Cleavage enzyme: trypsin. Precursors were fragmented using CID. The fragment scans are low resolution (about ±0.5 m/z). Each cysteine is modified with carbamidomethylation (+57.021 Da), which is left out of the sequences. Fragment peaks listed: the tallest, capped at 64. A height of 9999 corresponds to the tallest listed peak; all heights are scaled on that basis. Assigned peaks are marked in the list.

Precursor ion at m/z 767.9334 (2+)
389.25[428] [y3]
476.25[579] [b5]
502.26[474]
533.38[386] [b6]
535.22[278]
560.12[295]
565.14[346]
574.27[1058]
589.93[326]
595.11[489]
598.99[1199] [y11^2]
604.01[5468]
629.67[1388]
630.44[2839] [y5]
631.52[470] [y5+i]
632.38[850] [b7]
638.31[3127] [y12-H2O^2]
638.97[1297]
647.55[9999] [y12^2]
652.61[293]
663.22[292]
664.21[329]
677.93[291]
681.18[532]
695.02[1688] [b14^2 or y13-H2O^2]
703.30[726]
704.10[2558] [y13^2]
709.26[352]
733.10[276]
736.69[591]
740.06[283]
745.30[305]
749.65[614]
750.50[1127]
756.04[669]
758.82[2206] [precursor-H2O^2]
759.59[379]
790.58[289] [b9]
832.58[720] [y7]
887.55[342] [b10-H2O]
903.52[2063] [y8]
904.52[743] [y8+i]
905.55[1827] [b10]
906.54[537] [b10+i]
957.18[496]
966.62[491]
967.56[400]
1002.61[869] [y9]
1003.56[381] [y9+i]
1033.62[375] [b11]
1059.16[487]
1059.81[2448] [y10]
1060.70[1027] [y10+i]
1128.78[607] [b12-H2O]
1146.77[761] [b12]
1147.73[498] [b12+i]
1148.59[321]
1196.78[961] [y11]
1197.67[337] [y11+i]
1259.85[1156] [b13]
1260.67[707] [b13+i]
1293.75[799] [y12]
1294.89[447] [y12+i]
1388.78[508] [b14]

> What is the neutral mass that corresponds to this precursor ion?
By the relation M = (m/z − 1.00728) × 2, M is 1533.852 Da.

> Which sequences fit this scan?
GALPHGVASDKIIEK, secure

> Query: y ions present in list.
y3, y5, y7, y8, y9, y10, y11, y12 and y13.

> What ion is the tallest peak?
m/z 647.55 is y12^2: the last 12 residues (PHGVASDKIIEK), charge 2+.

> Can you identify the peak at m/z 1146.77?
For m/z 1146.77, the assignment is b12: the first 12 residues (GALPHGVASDKI), charge 1+.

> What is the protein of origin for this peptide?
Proline dipeptidase (NWMN_1434, A0A0H3KCW8), residues 190 to 204.